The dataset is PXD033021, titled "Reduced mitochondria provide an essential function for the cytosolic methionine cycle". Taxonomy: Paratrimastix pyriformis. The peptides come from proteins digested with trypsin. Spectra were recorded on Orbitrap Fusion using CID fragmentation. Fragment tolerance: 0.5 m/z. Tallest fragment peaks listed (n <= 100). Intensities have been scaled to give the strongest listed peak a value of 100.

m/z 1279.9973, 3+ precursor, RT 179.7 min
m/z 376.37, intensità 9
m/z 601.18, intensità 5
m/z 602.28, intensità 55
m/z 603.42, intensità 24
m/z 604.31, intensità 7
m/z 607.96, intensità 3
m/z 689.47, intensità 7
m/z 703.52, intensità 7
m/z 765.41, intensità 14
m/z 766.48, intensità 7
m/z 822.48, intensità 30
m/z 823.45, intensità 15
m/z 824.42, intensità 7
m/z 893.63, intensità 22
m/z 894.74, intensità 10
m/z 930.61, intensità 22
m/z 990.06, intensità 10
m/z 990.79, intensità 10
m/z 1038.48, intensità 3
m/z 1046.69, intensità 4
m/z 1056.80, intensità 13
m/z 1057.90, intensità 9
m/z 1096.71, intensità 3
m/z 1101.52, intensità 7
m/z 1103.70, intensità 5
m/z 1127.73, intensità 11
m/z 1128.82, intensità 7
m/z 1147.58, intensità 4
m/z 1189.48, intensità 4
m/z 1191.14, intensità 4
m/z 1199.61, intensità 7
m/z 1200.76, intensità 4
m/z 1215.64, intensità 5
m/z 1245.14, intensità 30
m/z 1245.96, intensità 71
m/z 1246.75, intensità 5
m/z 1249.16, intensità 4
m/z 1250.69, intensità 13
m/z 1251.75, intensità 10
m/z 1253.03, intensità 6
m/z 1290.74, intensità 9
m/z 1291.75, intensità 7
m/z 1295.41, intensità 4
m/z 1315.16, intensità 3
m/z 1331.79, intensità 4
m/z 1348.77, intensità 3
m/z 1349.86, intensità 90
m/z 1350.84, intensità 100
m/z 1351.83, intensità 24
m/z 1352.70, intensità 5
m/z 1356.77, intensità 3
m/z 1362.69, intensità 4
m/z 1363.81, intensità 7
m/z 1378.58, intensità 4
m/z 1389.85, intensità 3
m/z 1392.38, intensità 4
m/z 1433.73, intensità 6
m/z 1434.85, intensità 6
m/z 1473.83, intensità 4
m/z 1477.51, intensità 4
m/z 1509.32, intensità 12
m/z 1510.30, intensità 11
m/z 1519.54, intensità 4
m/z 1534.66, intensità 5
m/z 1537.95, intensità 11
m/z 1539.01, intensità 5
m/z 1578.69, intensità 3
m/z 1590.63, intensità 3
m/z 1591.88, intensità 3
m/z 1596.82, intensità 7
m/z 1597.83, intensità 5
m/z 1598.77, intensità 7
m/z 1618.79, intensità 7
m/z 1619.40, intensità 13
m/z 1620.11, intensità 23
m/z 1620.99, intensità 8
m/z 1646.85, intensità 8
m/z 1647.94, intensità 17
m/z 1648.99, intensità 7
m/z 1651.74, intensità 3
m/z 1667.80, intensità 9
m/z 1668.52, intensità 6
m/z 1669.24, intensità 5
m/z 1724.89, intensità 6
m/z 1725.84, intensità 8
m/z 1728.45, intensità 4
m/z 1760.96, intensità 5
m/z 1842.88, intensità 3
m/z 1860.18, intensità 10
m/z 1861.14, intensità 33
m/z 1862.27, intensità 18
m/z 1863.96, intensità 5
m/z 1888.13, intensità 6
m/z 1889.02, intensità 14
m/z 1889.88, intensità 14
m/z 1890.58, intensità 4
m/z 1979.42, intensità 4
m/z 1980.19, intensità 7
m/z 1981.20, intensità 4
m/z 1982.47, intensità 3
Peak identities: b10 1349.86, y3 602.28, y5 822.48, y20++ 1245.14, y3 isotope 603.42, b15++ 930.61, y6 893.63, y5 isotope 823.45, y4 765.41, y7 1056.80, b9 1250.69, y8 1127.73, y6 isotope 894.74, b9 isotope 1251.75, y15++ 990.06, b15 1860.18, y1 376.37, y9 1290.74, y7 isotope 1057.90, b28++ 1667.80, b13 1646.85, y9 isotope 1291.75, y4 isotope 766.48, b4 703.52, y8 isotope 1128.82, b14 1760.96, b8 1103.70, y14-H2O 1863.96, b10-H2O 1331.79, b7 1046.69, y17++ 1096.71, y10 1389.85
Best candidate: [TMT6plex]-TQMLIDDGFVPSINVPSIYEVYAYAGYPEK[TMT6plex]
Posterior probability: 0.99
Elemental formula: C173[13C]8H271N35[15N]2O52S | Calculated monoisotopic mass: 3836.9629 Da | Matched intensity: 43% | Cleavages seen: 18 of 29 | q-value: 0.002 | Protein's organism: Paratrimastix pyriformis | Neutral mass: 3836.970 Da | Stretches of unproven order: T1-L4, I5-D7, P11-I13, P16-E20